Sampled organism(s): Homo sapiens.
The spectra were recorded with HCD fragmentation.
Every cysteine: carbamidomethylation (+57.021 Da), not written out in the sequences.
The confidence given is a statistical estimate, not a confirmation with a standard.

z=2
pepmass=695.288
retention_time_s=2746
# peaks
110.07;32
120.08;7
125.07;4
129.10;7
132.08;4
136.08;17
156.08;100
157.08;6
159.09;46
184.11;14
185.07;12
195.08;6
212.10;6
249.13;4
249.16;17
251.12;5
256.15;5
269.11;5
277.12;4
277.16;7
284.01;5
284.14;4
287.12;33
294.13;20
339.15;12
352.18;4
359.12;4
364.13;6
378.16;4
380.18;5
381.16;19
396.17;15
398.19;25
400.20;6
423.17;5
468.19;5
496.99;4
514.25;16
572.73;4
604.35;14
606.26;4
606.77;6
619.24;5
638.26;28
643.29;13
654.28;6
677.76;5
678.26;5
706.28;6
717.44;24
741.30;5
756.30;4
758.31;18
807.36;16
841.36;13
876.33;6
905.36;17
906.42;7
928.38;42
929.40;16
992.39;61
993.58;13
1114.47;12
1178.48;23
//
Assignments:
156.08: y1
287.12: y2
400.20: y3
514.25: y4
643.29: y5
758.31: y6
905.36: y7
992.39: y8
638.26: y10++
212.10: b2
398.19: b3
876.33: b7
269.11: y2-H2O
841.36: y7-CH4SO
928.38: y8-CH4SO
1114.47: y9-CH4SO
606.26: y10-CH4SO++
195.08: b2-NH3
380.18: b3-H2O
381.16: b3-NH3
468.19: b4-NH3
184.11: a2
256.15: int PW-CO
284.14: int PW
359.12: int DEN
110.07: Imm-H
159.09: Imm-W
606.77: y10-CH4SO++ iso1
Interpretation: NPWSM(+15.99)DENLMH
Reliability: 99%
Next best: none close
Monoisotopic mass: 1388.5489 Da; Explained intensity: 63%; Bond coverage: 10 of 10; Source protein: Argininosuccinate synthase (ASS1, P00966); Taxon: Homo sapiens; Order not shown by the fragments: none